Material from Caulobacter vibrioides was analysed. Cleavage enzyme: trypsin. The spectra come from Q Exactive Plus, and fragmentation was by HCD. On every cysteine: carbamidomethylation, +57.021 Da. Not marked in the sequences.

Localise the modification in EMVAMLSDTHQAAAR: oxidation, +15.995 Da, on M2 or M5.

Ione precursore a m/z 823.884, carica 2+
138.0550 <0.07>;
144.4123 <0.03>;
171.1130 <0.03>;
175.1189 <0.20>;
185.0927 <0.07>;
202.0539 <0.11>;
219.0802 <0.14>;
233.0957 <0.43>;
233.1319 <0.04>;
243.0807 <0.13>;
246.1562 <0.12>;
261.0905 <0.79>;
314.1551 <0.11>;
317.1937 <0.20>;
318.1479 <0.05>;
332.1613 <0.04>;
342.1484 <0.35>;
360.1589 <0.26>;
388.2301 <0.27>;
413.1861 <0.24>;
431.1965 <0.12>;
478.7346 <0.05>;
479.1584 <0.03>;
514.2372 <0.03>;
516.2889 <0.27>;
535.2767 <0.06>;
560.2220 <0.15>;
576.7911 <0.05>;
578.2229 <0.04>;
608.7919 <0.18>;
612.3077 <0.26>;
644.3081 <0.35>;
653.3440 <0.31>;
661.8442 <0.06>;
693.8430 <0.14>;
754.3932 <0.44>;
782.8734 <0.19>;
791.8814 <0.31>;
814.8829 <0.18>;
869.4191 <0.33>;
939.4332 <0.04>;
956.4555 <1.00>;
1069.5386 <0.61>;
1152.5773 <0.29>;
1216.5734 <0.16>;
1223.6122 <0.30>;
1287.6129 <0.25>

M5 accounts for b2 at 261.0905, b3 at 360.1589 and y12^2 at 644.3081, which M2 cannot do. The modified residue is M5: EMVAM(+15.99)LSDTHQAAAR.

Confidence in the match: very strong, 99%
Peak identities:
- 171.1130: internal VA
- 175.1189: y1
- 219.0802: internal AM(+15.99)
- 233.0957: a2
- 243.0807: b2-18
- 246.1562: y2
- 261.0905: b2
- 317.1937: y3
- 318.1479: internal VAM(+15.99)
- 332.1613: a3
- 342.1484: b3-18
- 360.1589: b3
- 388.2301: y4
- 413.1861: b4-18
- 431.1965: b4
- 478.7346: y9^2
- 516.2889: y5
- 535.2767: y10^2
- 560.2220: b5-18
- 576.7911: y11-64^2
- 608.7919: y11^2
- 612.3077: y12-64^2
- 644.3081: y12^2
- 653.3440: y6
- 661.8442: y13-64^2
- 693.8430: y13^2
- 754.3932: y7
- 791.8814: precursor-64^2
- 814.8829: precursor-18^2
- 869.4191: y8
- 939.4332: y9-17
- 956.4555: y9
- 1069.5386: y10
- 1152.5773: y11-64
- 1216.5734: y11
- 1223.6122: y12-64
- 1287.6129: y12